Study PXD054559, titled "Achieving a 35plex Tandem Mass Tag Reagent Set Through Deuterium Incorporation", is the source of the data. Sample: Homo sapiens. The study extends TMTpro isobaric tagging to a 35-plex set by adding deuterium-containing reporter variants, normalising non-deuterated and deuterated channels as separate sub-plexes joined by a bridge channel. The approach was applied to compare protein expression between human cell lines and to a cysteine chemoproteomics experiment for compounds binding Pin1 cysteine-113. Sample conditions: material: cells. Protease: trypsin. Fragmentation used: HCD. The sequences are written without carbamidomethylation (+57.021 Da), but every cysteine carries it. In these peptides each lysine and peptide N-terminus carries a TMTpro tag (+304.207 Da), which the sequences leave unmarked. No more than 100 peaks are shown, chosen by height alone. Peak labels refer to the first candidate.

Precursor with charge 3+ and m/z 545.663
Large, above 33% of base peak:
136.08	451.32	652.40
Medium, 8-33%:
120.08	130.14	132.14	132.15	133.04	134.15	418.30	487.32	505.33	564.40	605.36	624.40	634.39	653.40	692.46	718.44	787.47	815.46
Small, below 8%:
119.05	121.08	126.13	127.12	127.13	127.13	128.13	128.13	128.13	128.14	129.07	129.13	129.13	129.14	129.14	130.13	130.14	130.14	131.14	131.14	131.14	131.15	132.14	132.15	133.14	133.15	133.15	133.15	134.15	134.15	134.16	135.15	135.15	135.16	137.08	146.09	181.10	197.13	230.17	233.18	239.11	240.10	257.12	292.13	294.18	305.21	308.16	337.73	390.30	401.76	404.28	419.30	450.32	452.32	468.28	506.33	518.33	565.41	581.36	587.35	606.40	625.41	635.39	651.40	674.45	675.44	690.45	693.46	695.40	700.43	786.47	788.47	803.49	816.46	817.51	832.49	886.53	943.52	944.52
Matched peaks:
451.32	y(1)
564.40	y(2)
692.46	y(3)
418.30	b(1)
505.33	b(2)
652.40	b(3)
815.46	b(4)
943.52	b(5)
674.45	y(3)-H2O
675.44	y(3)-NH3
803.49	y(4)-NH3
487.32	b(2)-H2O
634.39	b(3)-H2O
390.30	a(1)
624.40	a(3)
787.47	a(4)
257.12	internal QQ
292.13	internal YQ
120.08	Imm-F
136.08	Imm-Y
305.21	tag ion
126.13	reporter ion
127.12	reporter ion
127.13	reporter ion
127.13	reporter ion
128.13	reporter ion
128.13	reporter ion
128.13	reporter ion
128.14	reporter ion
129.13	reporter ion
129.13	reporter ion
129.14	reporter ion
129.14	reporter ion
130.13	reporter ion
130.14	reporter ion
130.14	reporter ion
130.14	reporter ion
131.14	reporter ion
131.14	reporter ion
131.14	reporter ion
131.15	reporter ion
132.14	reporter ion
132.14	reporter ion
132.15	reporter ion
132.15	reporter ion
133.14	reporter ion
133.15	reporter ion
133.15	reporter ion
133.15	reporter ion
134.15	reporter ion
134.15	reporter ion
134.15	reporter ion
134.16	reporter ion
135.15	reporter ion
135.15	reporter ion
135.16	reporter ion
121.08	Imm-F M+1
137.08	Imm-Y M+1
419.30	b(1) M+1
452.32	y(1) M+1
506.33	b(2) M+1
565.41	y(2) M+1
625.41	a(3) M+1
635.39	b(3)-H2O M+1
653.40	b(3) M+1
693.46	y(3) M+1
788.47	a(4) M+1
816.46	b(4) M+1
944.52	b(5) M+1
Possible peptides: {"ISFYQQIK": 0.99}
Mods: only the fixed ones
Matched intensity: 84%
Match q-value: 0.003
Protein's organism: Homo sapiens
Measured neutral mass: 1633.967 Da